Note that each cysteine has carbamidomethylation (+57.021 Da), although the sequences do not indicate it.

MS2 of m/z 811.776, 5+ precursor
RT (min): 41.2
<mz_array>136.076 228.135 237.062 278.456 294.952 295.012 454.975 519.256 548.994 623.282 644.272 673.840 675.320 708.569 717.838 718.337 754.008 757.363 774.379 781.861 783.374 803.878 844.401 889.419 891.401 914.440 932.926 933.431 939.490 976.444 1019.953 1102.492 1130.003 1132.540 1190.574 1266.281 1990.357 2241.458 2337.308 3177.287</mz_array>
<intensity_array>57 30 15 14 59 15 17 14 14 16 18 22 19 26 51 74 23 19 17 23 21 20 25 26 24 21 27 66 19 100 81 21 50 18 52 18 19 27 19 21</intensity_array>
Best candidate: LNYQSSVQGSSQSQSTLGYSSSSQQSSQYHPSHQAHR at M+1, 0.90
Backbone bonds with an ion: 10 of 36
Protein match: Cyclin-dependent kinase 19 (CDK19, Q9BWU1)
Location: 465-501
Protein's organism: Homo sapiens
Neutral mass: 4053.844 Da (M+1 peak)
Peak assignments: 1132.540 (y9+); 717.838 (y12++); 781.861 (y13++); 889.419 (y15++); 932.926 (y16++); 976.444 (y17++); 1019.953 (y18++); 1130.003 (y20++); 228.135 (b2+); 519.256 (b4+); 718.337 (y6-NH3+); 774.379 (b7-H2O+); 136.076 (Imm-Y); 933.431 (y16++ M+1)

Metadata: The material is from Homo sapiens. Digestion enzyme: trypsin. Frag. method: HCD.